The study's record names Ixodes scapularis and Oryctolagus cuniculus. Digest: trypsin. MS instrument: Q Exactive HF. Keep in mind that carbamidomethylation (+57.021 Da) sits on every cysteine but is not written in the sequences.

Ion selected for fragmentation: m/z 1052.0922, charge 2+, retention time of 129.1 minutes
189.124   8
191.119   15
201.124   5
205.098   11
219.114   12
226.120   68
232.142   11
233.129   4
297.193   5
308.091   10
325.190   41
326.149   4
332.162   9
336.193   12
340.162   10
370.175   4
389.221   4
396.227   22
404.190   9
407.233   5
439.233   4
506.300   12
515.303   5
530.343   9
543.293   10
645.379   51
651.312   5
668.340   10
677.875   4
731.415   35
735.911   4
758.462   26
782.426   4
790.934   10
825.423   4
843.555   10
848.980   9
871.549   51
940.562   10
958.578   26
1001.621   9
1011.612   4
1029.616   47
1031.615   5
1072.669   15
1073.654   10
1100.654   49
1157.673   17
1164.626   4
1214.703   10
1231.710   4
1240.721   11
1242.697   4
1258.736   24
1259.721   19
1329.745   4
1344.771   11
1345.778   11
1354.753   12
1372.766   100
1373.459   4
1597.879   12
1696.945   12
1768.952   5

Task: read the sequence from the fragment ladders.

Neutral precursor mass: 2102.170 Da, from m/z 1052.0922 at charge 2+.

The y series is read from the C-terminus and starts from water plus a proton (19.018):
y2 189.124: +170.106 = a mass that would fit A + V, or G + L/I
y3 336.193: +147.069 = F
y4 407.233: +71.040 = A
y5 506.300: +99.067 = V
y7 731.415: +225.115 = a mass that would fit P + Q
From the final y ion to the whole peptide (MH+): 1371.76 = an unresolved gap

b ladder as read from the N-terminus, with a proton (1.007) as the base:
b(n) 530.343: +529.336 = an unresolved gap
b(n) 645.379: +115.036 = D
b(n) 758.462: +113.083 = L/I
b(n) 871.549: +113.087 = L/I
b(n) 958.578: +87.029 = S
b(n) 1029.616: +71.038 = A
b(n) 1100.654: +71.038 = A
b(n) 1157.673: +57.019 = G
b(n) 1258.736: +101.063 = T
b(n) 1372.766: +114.030 = N
b(n) 1597.879: +225.113 = a mass that would fit P + Q
b(n) 1696.945: +99.066 = V

Combined: [gap 529.336]DLLSAAGTN[gap 225.113]VAF[gap 170.106]. These steps give only the mass of each gap. Read L as L or I.

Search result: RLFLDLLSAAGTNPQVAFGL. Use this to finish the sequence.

- RLFL: calculated 529.338, observed 529.336
- PQ: calculated 225.111, observed 225.113
- GL: calculated 170.106, observed 170.106
Whole peptide: calculated 2102.152 Da, measured 2102.170.

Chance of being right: 0.99
What each peak is: y2 at 189.12; internal AF-CO at 191.12; internal LS at 201.12; internal FG at 205.10; internal AF at 219.11; internal PQ at 226.12; internal PQV at 325.19; y3 at 336.19; internal NPQ at 340.16; internal GTNP at 370.18; y4-H2O at 389.22; internal PQVA at 396.23; y4 at 407.23; internal NPQV at 439.23; y5 at 506.30; b4 at 530.34; internal PQVAF at 543.29; b5 at 645.38; b13-H2O++ at 677.88; y7 at 731.42; b6 at 758.46; b15-NH3++ at 790.93; a7 at 843.56; b16++ at 848.98; b7 at 871.55; b8-H2O at 940.56; b8 at 958.58; a9 at 1001.62; b9-H2O at 1011.61; b9 at 1029.62; b10 at 1100.65; b11 at 1157.67; b12-H2O at 1240.72; b12 at 1258.74; a13 at 1344.77; a13 isotope at 1345.78; b13-H2O at 1354.75; b13 at 1372.77; b15 at 1597.88; b16 at 1696.95